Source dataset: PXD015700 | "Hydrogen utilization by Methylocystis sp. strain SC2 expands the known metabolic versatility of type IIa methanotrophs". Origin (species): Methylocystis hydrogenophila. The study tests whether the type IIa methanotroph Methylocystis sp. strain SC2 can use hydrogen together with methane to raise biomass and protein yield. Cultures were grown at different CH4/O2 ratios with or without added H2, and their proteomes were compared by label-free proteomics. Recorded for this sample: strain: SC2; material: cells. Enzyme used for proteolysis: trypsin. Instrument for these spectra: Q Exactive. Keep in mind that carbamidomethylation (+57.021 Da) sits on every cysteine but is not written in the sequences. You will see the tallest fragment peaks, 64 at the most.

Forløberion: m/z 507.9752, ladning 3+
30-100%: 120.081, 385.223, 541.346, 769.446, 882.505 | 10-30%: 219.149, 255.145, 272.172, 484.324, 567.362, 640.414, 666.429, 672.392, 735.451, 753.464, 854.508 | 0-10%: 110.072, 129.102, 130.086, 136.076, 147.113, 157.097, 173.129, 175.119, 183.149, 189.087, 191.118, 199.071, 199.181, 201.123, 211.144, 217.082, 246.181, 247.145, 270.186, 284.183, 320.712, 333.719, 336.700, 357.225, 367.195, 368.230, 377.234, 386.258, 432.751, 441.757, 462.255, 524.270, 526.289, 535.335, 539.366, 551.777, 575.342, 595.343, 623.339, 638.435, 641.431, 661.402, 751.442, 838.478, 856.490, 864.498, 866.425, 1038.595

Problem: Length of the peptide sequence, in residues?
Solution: Residue count: 14.

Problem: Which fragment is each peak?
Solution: 175.119 [y1], 272.172 [y2], 484.324 [y4], 541.346 [y5], 640.414 [y6], 320.712 [y6^2], 856.490 [y8], 661.402 [y12^2], 201.123 [b2], 357.225 [b3], 567.362 [b5], 284.183 [b5^2], 666.429 [b6], 333.719 [b6^2], 753.464 [b7], 377.234 [b7^2], 882.505 [b8], 441.757 [b8^2], 1038.595 [b10], 255.145 [y2-NH3], 368.230 [y3-NH3], 751.442 [y7-H2O], 838.478 [y8-H2O], 735.451 [b7-H2O], 864.498 [b8-H2O], 432.751 [b8-H2O^2], 173.129 [a2], 539.366 [a5], 638.435 [a6], 854.508 [a8], 129.102 [internal VG-CO], 157.097 [internal VG], 183.149 [internal PI-CO], 189.087 [internal SE-CO], 199.071 [internal SE-H2O], 211.144 [internal PI], 217.082 [internal SE], 526.289 [internal PIVSE]

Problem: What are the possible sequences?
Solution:
- TVRPIVSEVGVLPR, probability 0.99

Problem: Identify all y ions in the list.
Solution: y1, y2, y4, y5, y6, y8 and y12.

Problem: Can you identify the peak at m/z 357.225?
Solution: Identity of m/z 357.225: b3 - the first 3 residues (TVR), charge 1+.